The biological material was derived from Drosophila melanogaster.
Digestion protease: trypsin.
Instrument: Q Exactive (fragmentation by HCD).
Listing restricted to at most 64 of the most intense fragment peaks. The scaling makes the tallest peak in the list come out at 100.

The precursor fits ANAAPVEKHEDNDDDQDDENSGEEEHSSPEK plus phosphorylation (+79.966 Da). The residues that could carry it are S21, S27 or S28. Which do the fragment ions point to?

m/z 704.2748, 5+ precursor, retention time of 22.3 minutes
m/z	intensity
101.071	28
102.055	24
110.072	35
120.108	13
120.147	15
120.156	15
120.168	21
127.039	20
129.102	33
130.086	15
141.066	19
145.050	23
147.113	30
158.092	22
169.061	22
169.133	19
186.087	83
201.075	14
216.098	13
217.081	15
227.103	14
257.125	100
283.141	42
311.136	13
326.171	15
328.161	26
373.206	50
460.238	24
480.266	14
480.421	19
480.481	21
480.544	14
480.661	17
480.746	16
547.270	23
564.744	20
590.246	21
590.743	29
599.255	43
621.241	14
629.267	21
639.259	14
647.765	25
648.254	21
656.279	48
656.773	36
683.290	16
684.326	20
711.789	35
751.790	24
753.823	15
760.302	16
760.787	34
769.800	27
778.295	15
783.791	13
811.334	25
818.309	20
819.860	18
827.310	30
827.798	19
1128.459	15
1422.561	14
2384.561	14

Placement on S21 fits y5 at 547.270, y10²⁺ at 564.744 and y6 at 684.326; placement on S27 does not. ion(s): y4 at 460.238, y5 at 547.270 and y10²⁺ at 564.744 | fits: S21 | does not fit: S28. The modified site is S21, giving ANAAPVEKHEDNDDDQDDENS[+79.9663]GEEEHSSPEK.

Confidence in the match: high, 95%
What each peak is:
m/z 101.07: imm(Q)
m/z 102.06: imm(E)
m/z 110.07: imm(H)
m/z 129.10: y1-H2O
m/z 130.09: y1-NH3
m/z 147.11: y1
m/z 158.09: a2
m/z 169.06: b2-NH3
m/z 186.09: b2
m/z 227.10: PE internal
m/z 257.13: b3
m/z 311.14: b4-NH3
m/z 326.17: PVE internal
m/z 328.16: b4
m/z 373.21: y3
m/z 460.24: y4
m/z 547.27: y5
m/z 564.74: y10²⁺
m/z 599.26: y11-H3PO4²⁺
m/z 648.25: y11²⁺
m/z 656.28: y12-H3PO4²⁺
m/z 684.33: y6
m/z 753.82: b14²⁺
m/z 760.79: y13-H2O²⁺
m/z 769.80: y13²⁺
m/z 811.33: b15²⁺
m/z 818.31: y14-H2O²⁺
m/z 827.31: y14²⁺
m/z 1128.46: y10